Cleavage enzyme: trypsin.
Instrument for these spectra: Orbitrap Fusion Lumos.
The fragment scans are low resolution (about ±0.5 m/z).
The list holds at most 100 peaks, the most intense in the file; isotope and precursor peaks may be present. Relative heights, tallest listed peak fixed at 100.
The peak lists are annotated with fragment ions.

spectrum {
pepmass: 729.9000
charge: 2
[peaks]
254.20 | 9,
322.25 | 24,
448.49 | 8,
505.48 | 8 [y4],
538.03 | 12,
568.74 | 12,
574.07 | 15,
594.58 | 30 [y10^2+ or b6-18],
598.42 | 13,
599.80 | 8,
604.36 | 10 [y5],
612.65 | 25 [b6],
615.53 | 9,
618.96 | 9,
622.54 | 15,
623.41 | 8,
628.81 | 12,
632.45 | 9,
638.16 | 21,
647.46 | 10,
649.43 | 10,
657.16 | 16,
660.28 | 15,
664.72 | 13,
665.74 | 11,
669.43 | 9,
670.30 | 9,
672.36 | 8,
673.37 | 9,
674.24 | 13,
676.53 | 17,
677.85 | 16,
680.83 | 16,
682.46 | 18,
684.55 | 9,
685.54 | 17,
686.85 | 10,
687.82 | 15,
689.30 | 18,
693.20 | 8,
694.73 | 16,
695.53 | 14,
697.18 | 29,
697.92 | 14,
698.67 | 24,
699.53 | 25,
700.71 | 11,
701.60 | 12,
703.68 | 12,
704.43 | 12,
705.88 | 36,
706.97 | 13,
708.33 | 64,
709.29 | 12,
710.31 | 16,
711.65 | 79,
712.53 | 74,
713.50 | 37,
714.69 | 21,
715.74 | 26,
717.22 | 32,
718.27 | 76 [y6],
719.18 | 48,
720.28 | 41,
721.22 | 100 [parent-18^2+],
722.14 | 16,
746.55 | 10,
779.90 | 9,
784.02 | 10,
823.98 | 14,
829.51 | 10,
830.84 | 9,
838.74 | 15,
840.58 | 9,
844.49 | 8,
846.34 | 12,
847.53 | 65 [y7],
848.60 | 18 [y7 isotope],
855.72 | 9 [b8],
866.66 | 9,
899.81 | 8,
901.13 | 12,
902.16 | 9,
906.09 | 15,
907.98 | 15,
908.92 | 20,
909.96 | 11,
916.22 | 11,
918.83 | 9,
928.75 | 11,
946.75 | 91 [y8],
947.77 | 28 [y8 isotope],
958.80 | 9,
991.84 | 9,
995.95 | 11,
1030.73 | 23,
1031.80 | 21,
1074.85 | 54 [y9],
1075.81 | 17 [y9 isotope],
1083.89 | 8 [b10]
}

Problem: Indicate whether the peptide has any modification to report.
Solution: None to report.

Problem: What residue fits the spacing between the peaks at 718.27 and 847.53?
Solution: The two peaks differ by 129.26; this matches glutamate (E), residue mass 129.04.

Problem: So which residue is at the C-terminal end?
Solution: R = arginine.

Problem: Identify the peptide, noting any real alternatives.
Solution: LASIKVENVESNR - 0.99

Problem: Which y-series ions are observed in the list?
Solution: y4, y5, y6, y7, y8 and y9.

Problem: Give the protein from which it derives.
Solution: Fructose-bisphosphate aldolase (SELMODRAFT_176914, D8S4U1), residues 40 to 52 (shared; other genes: 1).